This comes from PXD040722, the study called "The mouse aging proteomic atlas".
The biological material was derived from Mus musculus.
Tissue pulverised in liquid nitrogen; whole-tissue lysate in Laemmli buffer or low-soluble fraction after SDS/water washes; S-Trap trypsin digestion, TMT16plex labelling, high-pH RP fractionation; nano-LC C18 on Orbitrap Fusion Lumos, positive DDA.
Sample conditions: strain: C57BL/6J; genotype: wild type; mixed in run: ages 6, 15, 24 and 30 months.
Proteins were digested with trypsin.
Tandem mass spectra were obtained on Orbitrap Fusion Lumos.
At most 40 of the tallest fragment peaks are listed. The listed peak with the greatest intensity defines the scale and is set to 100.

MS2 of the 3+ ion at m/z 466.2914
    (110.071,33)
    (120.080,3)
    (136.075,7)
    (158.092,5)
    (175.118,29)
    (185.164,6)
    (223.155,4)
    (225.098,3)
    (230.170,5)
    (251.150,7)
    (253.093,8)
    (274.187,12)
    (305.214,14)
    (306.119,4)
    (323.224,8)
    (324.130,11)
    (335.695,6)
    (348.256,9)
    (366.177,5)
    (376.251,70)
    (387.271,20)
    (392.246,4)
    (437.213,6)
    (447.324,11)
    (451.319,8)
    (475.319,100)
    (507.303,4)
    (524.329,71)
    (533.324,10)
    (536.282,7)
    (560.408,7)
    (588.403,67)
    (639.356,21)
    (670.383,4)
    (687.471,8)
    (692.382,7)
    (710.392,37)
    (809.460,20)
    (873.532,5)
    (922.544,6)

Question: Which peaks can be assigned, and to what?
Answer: 175.12 = y1 +R; 274.19 = y2 +V; 387.27 = y3 +L; 524.33 = y4 +H; 639.36 = y5 +D; 710.39 = y6 +A; 809.46 = y7 +V; 922.54 = y8 +L; 376.25 = b1 +(tmtpro)-A; 475.32 = b2 +V; 588.40 = b3 +L; 687.47 = b4 +V; 873.53 = b6 +AD; 158.09 = y1-NH3; 507.30 = y4-NH3; 692.38 = y6-H2O; 348.26 = a1; 447.32 = a2; 560.41 = a3; 223.16 = int(HL-CO); 225.10 = int(DH-CO); 251.15 = int(HL); 253.09 = int(DH); 324.13 = int(ADH); 366.18 = int(DHL); 437.21 = int(ADHL); 110.07 = immonium H; 305.21 = whole tag

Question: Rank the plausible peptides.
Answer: (tmtpro)-AVLVADHLVR [confident]

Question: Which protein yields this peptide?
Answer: DALR anticodon-binding domain-containing protein 3 (Dalrd3, Q6PJN8), residues 139 to 148.

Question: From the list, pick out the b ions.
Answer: b1, b2, b3, b4 and b6.

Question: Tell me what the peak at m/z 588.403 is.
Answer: You are looking at b3 at m/z 588.403, which corresponds to the first 3 residues (AVL), charge 1+.